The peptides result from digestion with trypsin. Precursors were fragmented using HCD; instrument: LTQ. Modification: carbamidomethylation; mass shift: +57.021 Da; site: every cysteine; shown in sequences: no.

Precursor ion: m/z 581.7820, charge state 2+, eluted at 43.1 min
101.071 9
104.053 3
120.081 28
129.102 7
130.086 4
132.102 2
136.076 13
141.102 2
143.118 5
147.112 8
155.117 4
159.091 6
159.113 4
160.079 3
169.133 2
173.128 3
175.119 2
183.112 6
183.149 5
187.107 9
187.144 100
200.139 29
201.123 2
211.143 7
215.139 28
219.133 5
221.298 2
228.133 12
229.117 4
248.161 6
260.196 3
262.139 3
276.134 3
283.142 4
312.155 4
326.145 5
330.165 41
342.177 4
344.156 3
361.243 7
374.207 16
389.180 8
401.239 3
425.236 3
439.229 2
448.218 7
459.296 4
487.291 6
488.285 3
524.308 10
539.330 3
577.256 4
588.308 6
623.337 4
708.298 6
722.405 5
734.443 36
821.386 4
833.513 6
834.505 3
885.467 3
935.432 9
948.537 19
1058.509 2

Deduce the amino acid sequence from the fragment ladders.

Precursor: m/z 581.7820; charge: 2+; neutral mass: 1161.549 Da.

y series (read from the C-terminus; start 19.018, water plus a proton):
y1 147.112: +128.094 = K
y2 262.139: +115.027 = D
y3 448.218: +186.079 = W
y4 577.256: +129.038 = E
y5 708.298: +131.042 = M
y6 821.386: +113.088 = L/I
y7 935.432: +114.046 = N
End of the y ladder to MH+: 227.12 = a gap that could be A + R, or L/I + N, or Q + V

b-ion ladder, read starting at the N-terminus, from a single proton (1.007):
b2 228.133: +227.126 = a gap that could be A + R, or L/I + N, or Q + V
b3 342.177: +114.044 = N

Together the steps give [227.126]NLMEWDK, with each open stretch written as its mass. Mass does not tell L from I, so L stands for either.

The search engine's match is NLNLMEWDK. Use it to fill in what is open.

NL accounts for the 227.126 gap (calc. 227.127).
The peptide's calculated mass is 1161.549 Da.

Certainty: very high
Peak annotations: 200.139 [a2]; 228.133 [b2]; 935.432 [y7]; 147.112 [y1]; 448.218 [y3]; 129.102 [y1-18]; 159.091 [Imm-W]; 708.298 [y5]; 577.256 [y4]; 130.086 [y1-17]; 342.177 [b3]; 821.386 [y6]; 262.139 [y2]; 104.053 [Imm-M]
Looks chimeric with: TLDVPIYITK, charge 2, m/z 581.84; its peaks: 215.139 [b2]; 248.161 [y2]; 330.165 [b3]; 361.243 [y3]; 524.308 [y4]; 734.443 [y6]; 833.513 [y7]; 948.537 [y8]